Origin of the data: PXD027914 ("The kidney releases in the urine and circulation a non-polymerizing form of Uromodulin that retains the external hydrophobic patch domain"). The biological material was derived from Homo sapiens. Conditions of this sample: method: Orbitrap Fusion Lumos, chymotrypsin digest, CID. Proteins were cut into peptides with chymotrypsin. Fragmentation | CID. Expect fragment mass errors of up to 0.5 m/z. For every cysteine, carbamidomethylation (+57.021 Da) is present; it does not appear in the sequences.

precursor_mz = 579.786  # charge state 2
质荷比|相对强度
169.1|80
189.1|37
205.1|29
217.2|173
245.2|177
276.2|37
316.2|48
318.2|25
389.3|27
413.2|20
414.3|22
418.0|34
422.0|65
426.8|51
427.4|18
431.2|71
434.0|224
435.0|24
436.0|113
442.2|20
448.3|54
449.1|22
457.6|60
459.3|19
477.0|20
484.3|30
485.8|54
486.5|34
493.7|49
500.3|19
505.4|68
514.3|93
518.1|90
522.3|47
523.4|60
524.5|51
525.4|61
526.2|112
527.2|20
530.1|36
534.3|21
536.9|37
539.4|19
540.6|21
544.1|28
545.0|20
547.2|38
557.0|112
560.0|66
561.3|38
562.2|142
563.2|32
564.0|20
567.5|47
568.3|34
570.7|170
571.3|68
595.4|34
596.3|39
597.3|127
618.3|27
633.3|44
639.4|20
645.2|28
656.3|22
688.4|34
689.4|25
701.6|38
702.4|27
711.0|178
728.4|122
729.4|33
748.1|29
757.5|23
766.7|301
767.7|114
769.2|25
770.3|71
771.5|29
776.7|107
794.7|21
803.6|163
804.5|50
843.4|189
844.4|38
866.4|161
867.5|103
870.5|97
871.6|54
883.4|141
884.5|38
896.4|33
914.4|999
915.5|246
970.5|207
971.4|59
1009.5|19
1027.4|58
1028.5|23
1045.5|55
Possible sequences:
1. LMADMAHISGL (firm)
Formula: C49H83N13O15S2; Calculated monoisotopic mass: 1157.5573 Da; Explained intensity: 48%; Backbone bonds with an ion: 9 of 10; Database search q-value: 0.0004; Protein match: Serine hydroxymethyltransferase, cytosolic (SHMT1, P34896); Location: 225-235; Protein's organism: Homo sapiens
Assigned peaks: 189.1 -> y2, 217.2 -> a2, 245.2 -> b2, 276.2 -> y3, 316.2 -> b3, 389.3 -> y4, 431.2 -> b4, 514.3 -> b10^2 or y10-18^2, 526.2 -> y5, 527.2 -> y5 isotope, 534.3 -> a5, 544.1 -> b5-18, 562.2 -> b5, 563.2 -> b5 isotope, 570.7 -> precursor-18^2, 597.3 -> y6, 633.3 -> b6, 728.4 -> y7, 729.4 -> y7 isotope, 770.3 -> b7, 843.4 -> y8, 844.4 -> y8 isotope, 883.4 -> b8, 884.5 -> b8 isotope, 896.4 -> y9-18, 914.4 -> y9, 915.5 -> y9 isotope, 970.5 -> b9, 971.4 -> b9 isotope, 1009.5 -> b10-18, 1045.5 -> y10